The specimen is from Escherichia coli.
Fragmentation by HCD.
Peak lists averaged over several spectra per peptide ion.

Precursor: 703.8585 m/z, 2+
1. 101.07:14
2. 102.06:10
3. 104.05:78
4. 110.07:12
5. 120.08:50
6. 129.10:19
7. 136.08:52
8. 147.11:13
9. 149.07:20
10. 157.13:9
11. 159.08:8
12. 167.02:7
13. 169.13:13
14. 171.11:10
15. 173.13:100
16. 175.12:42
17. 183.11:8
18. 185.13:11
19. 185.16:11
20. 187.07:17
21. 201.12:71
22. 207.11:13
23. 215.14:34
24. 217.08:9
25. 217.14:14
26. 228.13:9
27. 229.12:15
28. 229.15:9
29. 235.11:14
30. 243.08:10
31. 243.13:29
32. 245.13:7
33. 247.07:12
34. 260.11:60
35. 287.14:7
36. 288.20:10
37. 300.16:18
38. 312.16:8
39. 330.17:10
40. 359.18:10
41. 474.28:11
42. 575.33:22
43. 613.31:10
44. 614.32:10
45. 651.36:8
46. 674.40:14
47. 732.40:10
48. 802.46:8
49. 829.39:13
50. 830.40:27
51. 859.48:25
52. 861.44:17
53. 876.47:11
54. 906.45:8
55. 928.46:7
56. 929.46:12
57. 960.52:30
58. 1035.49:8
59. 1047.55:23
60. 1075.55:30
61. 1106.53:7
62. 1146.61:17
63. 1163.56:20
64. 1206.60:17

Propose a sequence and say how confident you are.
SLMDTGQVTWLR
Assignment confidence: 0.99

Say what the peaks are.
a2 at 173.13, imm M at 104.05, b2 at 201.12, y1 at 175.12, y9 at 1075.55, y8 at 960.52, y7 at 859.48, y4 at 575.33, y10 at 1206.60, y5 at 674.40, imm Q at 101.07, y3 at 474.28, y2 at 288.20, y6 at 802.46, b2-H2O at 183.11, internal TGQ at 287.14

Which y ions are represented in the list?
y1, y2, y3, y4, y5, y6, y7, y8, y9 and y10.